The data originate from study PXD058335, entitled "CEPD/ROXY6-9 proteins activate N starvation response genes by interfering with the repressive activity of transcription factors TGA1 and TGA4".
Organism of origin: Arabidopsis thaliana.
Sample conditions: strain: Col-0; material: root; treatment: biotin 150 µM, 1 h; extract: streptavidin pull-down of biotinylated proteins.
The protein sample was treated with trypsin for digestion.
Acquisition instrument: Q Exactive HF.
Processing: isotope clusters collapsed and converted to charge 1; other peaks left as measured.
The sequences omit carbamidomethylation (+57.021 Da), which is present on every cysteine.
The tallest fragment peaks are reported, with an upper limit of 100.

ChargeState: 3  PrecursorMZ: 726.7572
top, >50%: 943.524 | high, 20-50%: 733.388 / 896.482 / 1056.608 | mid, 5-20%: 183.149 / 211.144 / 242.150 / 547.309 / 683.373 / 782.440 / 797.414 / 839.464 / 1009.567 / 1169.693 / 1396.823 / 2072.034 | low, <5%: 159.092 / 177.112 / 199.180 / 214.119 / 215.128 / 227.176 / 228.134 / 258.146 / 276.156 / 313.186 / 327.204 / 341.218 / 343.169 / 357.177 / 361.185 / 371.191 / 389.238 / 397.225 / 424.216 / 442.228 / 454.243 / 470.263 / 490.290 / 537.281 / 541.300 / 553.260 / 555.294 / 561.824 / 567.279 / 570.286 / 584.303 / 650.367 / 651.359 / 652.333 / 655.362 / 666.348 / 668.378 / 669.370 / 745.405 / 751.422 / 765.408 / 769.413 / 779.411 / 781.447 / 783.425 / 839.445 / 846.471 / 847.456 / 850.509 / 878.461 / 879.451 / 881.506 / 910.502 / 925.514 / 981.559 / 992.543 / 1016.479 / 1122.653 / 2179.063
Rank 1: IQEVNVVGGLILPIWGTIEK, 0.99
Elemental formula: C102H168N24O28
Calculated monoisotopic mass: 2177.2460 Da
Bonds covered: 17 of 19
Neutral mass: 2177.250 Da
Residues the ladder does not order: I1-Q2, E19-K20
Matched peaks:
159.092  imm(W)
183.149  internal LP-CO
199.180  internal LI-CO
211.144  internal LP
214.119  internal VN
227.176  internal LI
228.134  internal GGL
242.150  b2
258.146  y2-H2O
276.156  y2
313.186  internal VNV
327.204  internal VGGL
341.218  internal GGLI
357.177  internal QEV
371.191  b3
389.238  y3
397.225  internal PIW
442.228  internal EVNV
454.243  internal PIWG
470.263  b4
490.290  y4
547.309  y5
555.294  internal PIWGT
567.279  b5-NH3
584.303  b5
666.348  b6-NH3
668.378  internal PIWGTI
683.373  b6
733.388  y6
765.408  b7-NH3
782.440  b7
839.464  b8
846.471  y7
879.451  b9-NH3
896.482  b9
925.514  y8-H2O
943.524  y8
992.543  b10-NH3
1009.567  b10
1056.608  y9
1122.653  b11
1169.693  y10
1396.823  y13